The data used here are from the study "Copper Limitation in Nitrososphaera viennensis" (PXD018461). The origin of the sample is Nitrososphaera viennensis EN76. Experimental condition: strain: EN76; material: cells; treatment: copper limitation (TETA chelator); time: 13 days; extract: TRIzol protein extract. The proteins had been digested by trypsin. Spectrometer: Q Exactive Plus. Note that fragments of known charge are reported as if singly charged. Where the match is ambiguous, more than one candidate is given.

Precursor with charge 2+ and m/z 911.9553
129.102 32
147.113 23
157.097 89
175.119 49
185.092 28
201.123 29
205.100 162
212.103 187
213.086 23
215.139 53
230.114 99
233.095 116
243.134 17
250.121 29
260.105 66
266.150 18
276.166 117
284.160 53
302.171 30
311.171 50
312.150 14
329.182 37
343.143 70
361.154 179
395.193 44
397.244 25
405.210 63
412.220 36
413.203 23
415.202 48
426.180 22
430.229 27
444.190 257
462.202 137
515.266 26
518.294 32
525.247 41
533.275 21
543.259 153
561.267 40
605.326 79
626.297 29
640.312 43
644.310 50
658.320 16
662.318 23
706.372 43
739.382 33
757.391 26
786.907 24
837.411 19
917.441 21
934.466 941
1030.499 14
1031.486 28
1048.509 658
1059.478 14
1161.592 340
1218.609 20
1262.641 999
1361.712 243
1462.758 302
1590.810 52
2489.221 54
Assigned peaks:
| m/z | ion |
|---|---|
| 175.119 | y1+ |
| 276.166 | y2+ |
| 405.210 | y3+ |
| 518.294 | y4+ |
| 605.326 | y5+ |
| 706.372 | y6+ |
| 837.411 | y7+ |
| 934.466 | y8+ |
| 1048.509 | y9+ |
| 1161.592 | y10+ |
| 1262.641 | y11+ |
| 1361.712 | y12+ |
| 1462.758 | y13+ |
| 1590.810 | y14+ |
| 233.095 | b2+ |
| 361.154 | b3+ |
| 462.202 | b4+ |
| 561.267 | b5+ |
| 662.318 | b6+ |
| 917.441 | y8-NH3+ |
| 1030.499 | y9-H2O+ |
| 1031.486 | y9-NH3+ |
| 786.907 | y14-H2O++ |
| 343.143 | b3-H2O+ |
| 444.190 | b4-H2O+ |
| 543.259 | b5-H2O+ |
| 644.310 | b6-H2O+ |
| 757.391 | b7-H2O+ |
| 205.100 | a2+ |
| 533.275 | a5+ |
| 201.123 | int(TV) |
| 212.103 | int(NP) |
| 215.139 | int(TL) |
| 230.114 | int(QT) |
| 243.134 | int(IE) |
| 260.105 | int(MQ) |
| 284.160 | int(TVT-H2O) |
| 302.171 | int(TVT) |
| 311.171 | int(QTV-H2O) |
| 329.182 | int(QTV) |
| 430.229 | int(QTVT) |
Proposed sequence: TMQTVTLNPMTSIETR, probability 99%
Modified residues: none; Chemical formula: C75H131N21O27S2; Calculated mass: 1821.8965 Da; Cleavages seen: 14 of 15; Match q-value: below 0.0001; Measured neutral mass: 1821.896 Da; Residues the ladder does not order: T1-M2